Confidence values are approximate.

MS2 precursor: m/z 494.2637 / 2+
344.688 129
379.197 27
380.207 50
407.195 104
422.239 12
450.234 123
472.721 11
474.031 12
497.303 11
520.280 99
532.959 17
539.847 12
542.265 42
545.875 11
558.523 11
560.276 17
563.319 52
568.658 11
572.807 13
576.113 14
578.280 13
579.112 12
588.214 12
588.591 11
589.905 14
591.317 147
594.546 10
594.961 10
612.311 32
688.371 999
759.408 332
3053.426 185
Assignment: EVAPALMEK
Estimated confidence: 0.99
Error: +2.2 ppm
Bonds covered: 5 of 8
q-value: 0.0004
Source protein: Large ribosomal subunit protein uL5 (rplE, Q18CH2)
Measured neutral mass: 986.513 Da
Residues the ladder does not order: E1-V2, M7-K9
Matched peaks: y3 (407.195) | y4 (520.280) | y5 (591.317) | y6 (688.371) | y6^2 (344.688) | y7 (759.408) | y7^2 (380.207) | b4-H2O (379.197) | b5-H2O (450.234) | b6-H2O (563.319) | int PALME (542.265)

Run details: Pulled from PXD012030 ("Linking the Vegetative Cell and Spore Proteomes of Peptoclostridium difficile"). Material from Clostridioides difficile 630 was analysed. The study compares the proteomes of Peptoclostridium difficile vegetative cells and spores. 15N-labelled vegetative cells are mixed with unlabelled spores for relative quantification of proteins shared or specific to each cell form. Bead-beating lysis, reduction/alkylation, Lys-C/trypsin digestion, C18 desalting, ZIC-HILIC fractionation into 10 fractions; nanoLC C18 (120 min gradient) on Apex Ultra 7 T FT-ICR, data-dependent MS/MS; 15N metabolic labelling of vegetative cells. Sample conditions: strain: 630; method: 15N metabolic labelling; ZIC-HILIC fractionation; nanoLC FT-ICR MS/MS. Proteolysis was carried out with trypsin.